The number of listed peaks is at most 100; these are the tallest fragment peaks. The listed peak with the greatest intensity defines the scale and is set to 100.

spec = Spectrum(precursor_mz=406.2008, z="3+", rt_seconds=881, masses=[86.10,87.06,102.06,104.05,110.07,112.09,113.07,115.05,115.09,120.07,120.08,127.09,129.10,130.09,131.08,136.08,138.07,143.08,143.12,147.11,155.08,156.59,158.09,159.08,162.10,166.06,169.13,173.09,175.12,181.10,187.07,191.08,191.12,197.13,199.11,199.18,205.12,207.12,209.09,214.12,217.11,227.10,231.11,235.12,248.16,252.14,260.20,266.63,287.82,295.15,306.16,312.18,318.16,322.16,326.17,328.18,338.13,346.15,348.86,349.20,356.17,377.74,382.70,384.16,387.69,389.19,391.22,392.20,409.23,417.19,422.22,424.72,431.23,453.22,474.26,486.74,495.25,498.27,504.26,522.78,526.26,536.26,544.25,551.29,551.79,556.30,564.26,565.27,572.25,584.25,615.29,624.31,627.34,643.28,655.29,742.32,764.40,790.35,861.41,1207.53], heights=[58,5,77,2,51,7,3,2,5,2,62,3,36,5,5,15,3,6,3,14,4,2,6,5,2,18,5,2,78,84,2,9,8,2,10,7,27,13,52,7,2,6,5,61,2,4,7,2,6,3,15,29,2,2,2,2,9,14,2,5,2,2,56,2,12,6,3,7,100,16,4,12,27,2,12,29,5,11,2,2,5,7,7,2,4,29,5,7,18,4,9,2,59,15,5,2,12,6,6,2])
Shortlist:
1) EPEPHAFPHR (prob. 0.99)
Modifications: none
Molecular formula: C55H77N17O15
Theoretical neutral mass: 1215.5785 Da
Precursor error: +1.7 ppm
Species: Myxococcus xanthus
Observed mass: 1215.581 Da
Identified fragments:
102.06,a1
110.07,imm(H)
112.09,imm(R-NH3)
120.08,imm(F)
156.59,y2++
158.09,y1-NH3
175.12,y1
199.11,a2
205.12,y3++
207.12,int(PH-CO)
209.09,b2-H2O
227.10,b2
235.12,int(PH)
287.82,y7+++
295.15,y2-NH3
306.16,int(PHA)
312.18,y2
338.13,b3-H2O
356.17,int(HAF)
382.70,y6++
391.22,y3-H2O
392.20,y3-NH3
409.23,y3
431.23,y7++
453.22,int(PHAF)
486.74,y8-H2O++
556.30,y4
572.25,b5-H2O
627.34,y5
643.28,b6-H2O
764.40,y6
790.35,b7-H2O

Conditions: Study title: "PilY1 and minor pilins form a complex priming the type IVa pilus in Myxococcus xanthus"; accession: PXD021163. The sample was taken from Myxococcus xanthus DK 1622. Experimental condition: strain: DK1622 derivative. Digest: trypsin. The spectra were recorded on Q Exactive.